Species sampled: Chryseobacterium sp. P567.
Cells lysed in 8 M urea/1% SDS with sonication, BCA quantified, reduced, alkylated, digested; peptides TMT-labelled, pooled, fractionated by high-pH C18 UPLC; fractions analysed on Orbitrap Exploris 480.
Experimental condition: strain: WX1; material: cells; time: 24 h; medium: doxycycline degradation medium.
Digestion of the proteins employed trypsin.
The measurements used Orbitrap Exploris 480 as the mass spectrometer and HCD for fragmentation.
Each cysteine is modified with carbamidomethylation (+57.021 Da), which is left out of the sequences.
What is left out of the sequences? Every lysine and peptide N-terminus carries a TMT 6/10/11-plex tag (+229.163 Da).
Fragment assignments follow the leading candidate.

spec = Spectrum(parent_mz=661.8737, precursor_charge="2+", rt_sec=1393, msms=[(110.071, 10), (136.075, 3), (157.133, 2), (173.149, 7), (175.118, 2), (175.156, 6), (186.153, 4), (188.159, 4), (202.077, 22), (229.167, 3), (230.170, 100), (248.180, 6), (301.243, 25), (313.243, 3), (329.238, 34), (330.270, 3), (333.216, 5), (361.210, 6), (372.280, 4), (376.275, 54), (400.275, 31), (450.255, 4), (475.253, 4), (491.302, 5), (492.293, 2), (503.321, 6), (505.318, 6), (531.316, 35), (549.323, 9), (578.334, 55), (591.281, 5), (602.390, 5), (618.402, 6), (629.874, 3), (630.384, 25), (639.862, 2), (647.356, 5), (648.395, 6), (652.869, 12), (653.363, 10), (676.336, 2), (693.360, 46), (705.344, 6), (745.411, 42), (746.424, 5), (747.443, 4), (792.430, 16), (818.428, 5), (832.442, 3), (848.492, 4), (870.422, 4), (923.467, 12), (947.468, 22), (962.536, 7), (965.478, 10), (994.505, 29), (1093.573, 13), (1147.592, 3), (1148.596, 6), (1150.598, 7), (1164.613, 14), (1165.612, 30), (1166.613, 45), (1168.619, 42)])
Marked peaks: 376.28 (y1); 505.32 (y2); 618.40 (y3); 747.44 (y4); 848.49 (y5); 962.54 (y6); 361.21 (b1); 475.25 (b2); 705.34 (b4); 818.43 (b5); 947.47 (b6); 333.22 (a1); 652.87 (p-H2O++); 653.36 (p-NH3++); 230.17 (cleaved tag)
Best match: MNTELEK
Posterior probability: 99%
Runners-up: none in contention
Monoisotopic mass: 1321.7317 Da
Cleavages seen: 6 of 6
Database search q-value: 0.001